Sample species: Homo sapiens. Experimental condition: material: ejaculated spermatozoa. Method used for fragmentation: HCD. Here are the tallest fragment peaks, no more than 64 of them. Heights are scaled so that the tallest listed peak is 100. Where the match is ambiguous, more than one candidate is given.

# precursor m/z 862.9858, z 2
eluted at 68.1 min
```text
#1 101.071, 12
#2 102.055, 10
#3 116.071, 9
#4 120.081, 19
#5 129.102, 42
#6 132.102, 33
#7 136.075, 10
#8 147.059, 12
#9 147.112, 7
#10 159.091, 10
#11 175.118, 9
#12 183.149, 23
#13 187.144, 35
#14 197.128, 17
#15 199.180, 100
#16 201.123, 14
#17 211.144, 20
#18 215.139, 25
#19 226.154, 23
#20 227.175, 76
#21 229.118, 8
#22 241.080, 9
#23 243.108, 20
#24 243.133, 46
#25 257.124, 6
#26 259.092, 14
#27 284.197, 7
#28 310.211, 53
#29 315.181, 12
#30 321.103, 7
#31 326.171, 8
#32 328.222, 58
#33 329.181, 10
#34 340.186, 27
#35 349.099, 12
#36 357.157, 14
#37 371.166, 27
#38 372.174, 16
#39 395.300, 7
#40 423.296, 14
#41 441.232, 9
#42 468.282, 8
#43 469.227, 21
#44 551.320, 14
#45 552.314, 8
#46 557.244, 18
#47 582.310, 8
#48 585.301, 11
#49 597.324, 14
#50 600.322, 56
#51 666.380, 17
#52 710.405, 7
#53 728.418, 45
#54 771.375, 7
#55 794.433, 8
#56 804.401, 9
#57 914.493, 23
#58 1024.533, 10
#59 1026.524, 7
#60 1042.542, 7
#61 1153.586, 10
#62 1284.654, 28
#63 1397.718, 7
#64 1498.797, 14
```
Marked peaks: 132.102 y_1 +L; 600.322 y_5; 728.418 y_6 +K; 914.493 y_7 +W; 1284.654 y_10 +NQQ; 1498.797 y_12 +TI; 227.175 b_2 +LI; 328.222 b_3 +T; 243.133 y_2-H2O; 372.174 y_3-H2O; 582.310 y_5-H2O; 710.405 y_6-H2O; 1024.533 y_8-H2O; 1153.586 y_9-NH3; 310.211 b_3-H2O; 423.296 b_4-H2O; 666.380 b_6-NH3; 794.433 b_7-NH3; 199.180 a_2; 183.149 internal PI-CO; 187.144 internal IT-CO; 197.128 internal IT-H2O; 211.144 internal PI; 215.139 internal IT; 226.154 internal KP; 241.080 internal EE-H2O; 243.108 internal NQ; 257.124 internal QQ; 259.092 internal EE; 315.181 internal WK; 329.181 internal TIN; 340.186 internal PIE; 371.166 internal NQQ; 468.282 internal KPIE; 469.227 internal PIEE; 557.244 internal NQQW; 101.071 imm(Q); 102.055 imm(E); 159.091 imm(W)
Leading candidate: LITINQQWKPIEEL (99%)
Modified residues: none | Formula: C80H129N19O23 | Calculated mass: 1723.9509 Da | Share of listed intensity explained: 78% | Cleavages seen: 7 of 13 | From protein: Normal mucosa of esophagus-specific gene 1 protein (NMES1, Q9C002) | Species: Homo sapiens | Observed mass: 1723.957 Da | Residues the ladder does not order: N5-Q7, P10-E13